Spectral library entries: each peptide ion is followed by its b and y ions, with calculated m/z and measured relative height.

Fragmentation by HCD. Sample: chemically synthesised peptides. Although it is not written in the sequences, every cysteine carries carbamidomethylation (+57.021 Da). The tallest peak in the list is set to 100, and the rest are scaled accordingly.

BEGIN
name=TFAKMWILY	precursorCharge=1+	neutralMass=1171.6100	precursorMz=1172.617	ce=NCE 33
579.296 100.0 <b5>
765.375 86.5 <b6>
878.459 69.2 <b7>
249.123 39.1 <b2>
448.255 36.4 <b4>
991.543 33.5 <b8>
320.160 30.8 <b3>
END

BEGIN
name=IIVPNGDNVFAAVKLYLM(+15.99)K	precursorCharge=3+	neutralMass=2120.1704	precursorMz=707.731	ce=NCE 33
227.175 100.0 <b2>
898.474 54.4 <y16 2+>
1199.686 15.7 <y10>
948.008 12.8 <y17 2+>
849.948 12.6 <y15 2+>
326.244 9.0 <b3>
981.580 8.7 <y8>
147.113 8.4 <y1>
1052.617 7.2 <y9>
811.475 7.2 <y6>
910.543 6.9 <y7>
570.296 6.9 <y4>
792.926 6.2 <y14 2+>
857.980 6.2 <b16 2+>
683.380 6.1 <y5>
294.148 6.0 <y2>
407.232 5.4 <y3>
END

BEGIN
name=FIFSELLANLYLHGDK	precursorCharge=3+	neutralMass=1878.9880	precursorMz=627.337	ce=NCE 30
810.425 100.0 <y14 2+>
261.160 46.4 <b2>
1030.532 31.0 <y9>
736.891 29.7 <y13 2+>
737.387 23.9 <b6>
959.495 17.9 <y8>
732.367 16.6 <y6>
1143.616 14.9 <y10>
456.220 12.6 <y4>
693.375 12.2 <y12 2+>
319.161 11.8 <y3>
628.854 11.4 <y11 2+>
572.311 11.0 <y10 2+>
569.304 10.9 <y5>
845.452 8.7 <y7>
866.967 6.5 <y15 2+>
515.769 4.5 <y9 2+>
147.113 4.1 <y1>
1256.700 3.4 <y11>
408.228 2.5 <b3>
480.251 1.7 <y8 2+>
1385.742 1.5 <y12>
262.140 1.4 <y2>
624.303 1.3 <b5>
495.260 1.1 <b4>
228.614 0.8 <y4 2+>
END

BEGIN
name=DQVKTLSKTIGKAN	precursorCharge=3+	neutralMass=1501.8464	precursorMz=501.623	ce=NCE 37
244.093 100.0 <b2>
133.061 92.9 <y1>
389.214 65.2 <y4>
502.298 30.0 <y5>
603.346 25.0 <y6>
343.161 16.0 <b3>
332.193 14.0 <y3>
204.098 12.2 <y2>
572.304 11.0 <b5>
580.854 8.5 <y11 2+>
516.806 6.8 <y10 2+>
630.388 5.3 <y12 2+>
818.473 5.3 <y8>
685.388 4.6 <b6>
501.285 4.1 <b9 2+>
731.441 4.0 <y7>
302.177 4.0 <y6 2+>
772.420 3.7 <b7>
366.224 3.4 <y7 2+>
1032.605 3.3 <y10>
251.653 3.3 <y5 2+>
195.111 2.3 <y4 2+>
409.740 2.2 <y8 2+>
931.557 2.1 <y9>
466.282 1.8 <y9 2+>
650.385 1.8 <b12 2+>
685.904 1.7 <b13 2+>
END